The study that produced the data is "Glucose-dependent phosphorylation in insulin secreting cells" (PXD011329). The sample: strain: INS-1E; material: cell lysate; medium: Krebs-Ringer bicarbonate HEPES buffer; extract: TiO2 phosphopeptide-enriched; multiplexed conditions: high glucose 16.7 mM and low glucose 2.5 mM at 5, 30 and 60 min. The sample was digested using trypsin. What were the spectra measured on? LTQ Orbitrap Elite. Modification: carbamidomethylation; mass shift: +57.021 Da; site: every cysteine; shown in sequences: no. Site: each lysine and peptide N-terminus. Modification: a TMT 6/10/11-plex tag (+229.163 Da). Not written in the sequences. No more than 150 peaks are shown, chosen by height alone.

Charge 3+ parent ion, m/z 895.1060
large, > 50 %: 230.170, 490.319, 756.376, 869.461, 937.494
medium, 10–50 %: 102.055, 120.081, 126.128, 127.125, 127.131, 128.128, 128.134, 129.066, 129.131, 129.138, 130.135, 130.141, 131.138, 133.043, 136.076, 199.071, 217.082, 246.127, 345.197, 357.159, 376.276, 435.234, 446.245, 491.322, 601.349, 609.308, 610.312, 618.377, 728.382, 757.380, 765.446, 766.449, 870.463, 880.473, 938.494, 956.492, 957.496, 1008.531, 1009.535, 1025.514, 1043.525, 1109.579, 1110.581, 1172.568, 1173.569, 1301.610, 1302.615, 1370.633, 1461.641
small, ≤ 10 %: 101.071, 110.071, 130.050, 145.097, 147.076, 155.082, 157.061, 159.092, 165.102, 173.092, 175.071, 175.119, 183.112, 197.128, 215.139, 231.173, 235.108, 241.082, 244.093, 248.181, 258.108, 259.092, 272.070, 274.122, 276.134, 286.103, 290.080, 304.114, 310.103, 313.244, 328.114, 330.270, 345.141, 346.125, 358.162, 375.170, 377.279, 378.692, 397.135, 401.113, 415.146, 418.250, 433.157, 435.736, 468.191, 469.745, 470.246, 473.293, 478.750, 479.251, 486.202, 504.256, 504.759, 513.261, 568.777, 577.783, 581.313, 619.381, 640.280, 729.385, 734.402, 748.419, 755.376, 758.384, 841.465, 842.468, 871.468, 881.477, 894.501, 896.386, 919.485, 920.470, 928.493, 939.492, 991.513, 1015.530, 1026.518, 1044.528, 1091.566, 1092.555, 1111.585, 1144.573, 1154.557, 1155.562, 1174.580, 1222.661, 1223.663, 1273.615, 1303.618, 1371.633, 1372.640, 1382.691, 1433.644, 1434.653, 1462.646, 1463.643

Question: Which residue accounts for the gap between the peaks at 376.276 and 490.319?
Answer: The distance between the peaks is 114.043, which fits the residue mass of asparagine (N), 114.043.

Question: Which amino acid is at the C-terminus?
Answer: K, that is, lysine.

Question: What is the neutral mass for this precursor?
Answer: Evaluating 3 × (m/z − 1.00728) gives 2682.296 Da.

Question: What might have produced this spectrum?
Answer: DTYFLSSEECITAGDFQNK - high, 99%

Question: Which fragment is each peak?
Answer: 376.276 y1; 490.319 y2; 618.377 y3; 765.446 y4; 880.473 y5; 937.494 y6; 1008.531 y7; 1109.579 y8; 1222.661 y9; 1382.691 y10; 345.197 b1; 446.245 b2; 609.308 b3; 756.376 b4; 869.461 b5; 956.492 b6; 1043.525 b7; 1172.568 b8; 1301.610 b9; 1461.641 b10; 473.293 y2-NH3; 601.349 y3-NH3; 748.419 y4-NH3; 919.485 y6-H2O; 920.470 y6-NH3; 991.513 y7-NH3; 1091.566 y8-H2O; 1092.555 y8-NH3; 1025.514 b7-H2O; 1154.557 b8-H2O; 418.250 a2; 581.313 a3; 728.382 a4; 841.465 a5; 928.493 a6; 1015.530 a7; 1144.573 a8; 1273.615 a9; 1433.644 a10; 129.066 int. AG; 145.097 int. TA-CO; 147.076 int. SS-CO; 155.082 int. TA-H2O; 157.061 int. SS-H2O; 173.092 int. TA; 175.071 int. SS; 197.128 int. IT-H2O; 199.071 int. SE-H2O; 215.139 int. IT; 217.082 int. SE; 241.082 int. EE-H2O; 244.093 int. AGD; 246.127 int. CI-CO; 259.092 int. EE; 272.070 int. EC-H2O; 274.122 int. CI; 276.134 int. FQ; 286.103 int. SSE-H2O; 290.080 int. EC; 304.114 int. SSE; 328.114 int. SEE-H2O; 345.141 int. TAGD; 346.125 int. SEE; 357.159 int. CIT-H2O; 375.170 int. CIT; 433.157 int. SSEE; 101.071 Imm-Q; 102.055 Imm-E; 120.081 Imm-F; 133.043 Imm-C(cam); 136.076 Imm-Y; 230.170 whole tag; 126.128 tag reporter; 127.125 tag reporter; 127.131 tag reporter; 128.128 tag reporter; 128.134 tag reporter; 129.131 tag reporter; 129.138 tag reporter; 130.135 tag reporter; 130.141 tag reporter; 131.138 tag reporter; 231.173 whole tag+i; 358.162 int. CIT-H2O+i; 377.279 y1+i; 491.322 y2+i; 610.312 b3+i; 619.381 y3+i; 729.385 a4+i; 757.380 b4+i; 758.384 b4+2i; 766.449 y4+i; 842.468 a5+i; 870.463 b5+i; 871.468 b5+2i; 881.477 y5+i; 938.494 y6+i; 939.492 y6+2i; 957.496 b6+i; 1009.535 y7+i; 1026.518 b7-H2O+i; 1044.528 b7+i; 1110.581 y8+i; 1111.585 y8+2i; 1155.562 b8-H2O+i; 1173.569 b8+i; 1174.580 b8+2i; 1223.663 y9+i; 1302.615 b9+i; 1303.618 b9+2i; 1434.653 a10+i; 1462.646 b10+i; 1463.643 b10+2i

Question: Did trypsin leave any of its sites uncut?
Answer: No missed cleavages.

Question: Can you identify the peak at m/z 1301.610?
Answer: Ion b9 is the peak at m/z 1301.610: the first 9 residues (DTYFLSSEE), charge 1+.